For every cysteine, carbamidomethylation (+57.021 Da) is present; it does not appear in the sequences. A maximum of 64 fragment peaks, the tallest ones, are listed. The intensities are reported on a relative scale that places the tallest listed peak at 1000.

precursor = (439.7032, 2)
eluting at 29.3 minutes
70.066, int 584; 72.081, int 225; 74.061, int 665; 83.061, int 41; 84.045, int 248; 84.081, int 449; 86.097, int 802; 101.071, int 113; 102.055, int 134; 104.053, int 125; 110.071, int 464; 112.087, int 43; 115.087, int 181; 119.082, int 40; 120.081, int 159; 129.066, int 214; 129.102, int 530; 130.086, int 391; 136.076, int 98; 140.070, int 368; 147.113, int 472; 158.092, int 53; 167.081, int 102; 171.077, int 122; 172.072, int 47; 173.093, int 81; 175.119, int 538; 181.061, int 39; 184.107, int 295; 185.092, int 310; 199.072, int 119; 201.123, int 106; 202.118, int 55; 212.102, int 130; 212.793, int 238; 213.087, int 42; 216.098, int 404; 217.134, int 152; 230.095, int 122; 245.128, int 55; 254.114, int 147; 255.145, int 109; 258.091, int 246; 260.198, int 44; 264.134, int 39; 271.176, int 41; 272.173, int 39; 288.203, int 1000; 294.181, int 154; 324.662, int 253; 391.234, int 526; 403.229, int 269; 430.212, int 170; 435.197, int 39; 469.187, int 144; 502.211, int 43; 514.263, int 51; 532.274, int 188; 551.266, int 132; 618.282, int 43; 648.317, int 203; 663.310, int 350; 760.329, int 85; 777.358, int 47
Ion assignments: 288.20 y2 | 86.10 imm. L/I | 74.06 a1 | 175.12 y1 | 216.10 b2 | 663.31 y5 | 403.23 y3 | 84.05 imm. E-H2O | 532.27 y4 | 102.06 imm. E | 104.05 imm. M | 199.07 b2-NH3 | 760.33 y6-NH3 | 158.09 y1-NH3 | 514.26 y4-H2O | 777.36 y6 | 112.09 imm. R-NH3 | 271.18 y2-NH3
Suggested sequence: TNMEDLR 0.90
Elemental formula: C34H59N11O14S
Monoisotopic mass: 877.3964 Da
Share of listed intensity explained: 38%
Bonds covered: 6 of 6
Stretches of unproven order: none

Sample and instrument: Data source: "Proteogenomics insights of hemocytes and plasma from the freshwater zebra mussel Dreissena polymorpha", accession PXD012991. The material is from Dreissena polymorpha. Proteins run briefly into SDS-PAGE, excised as a single band, trypsin digested; peptides analysed by LC-MS/MS on a Q Exactive HF. Proteins were proteolysed with trypsin.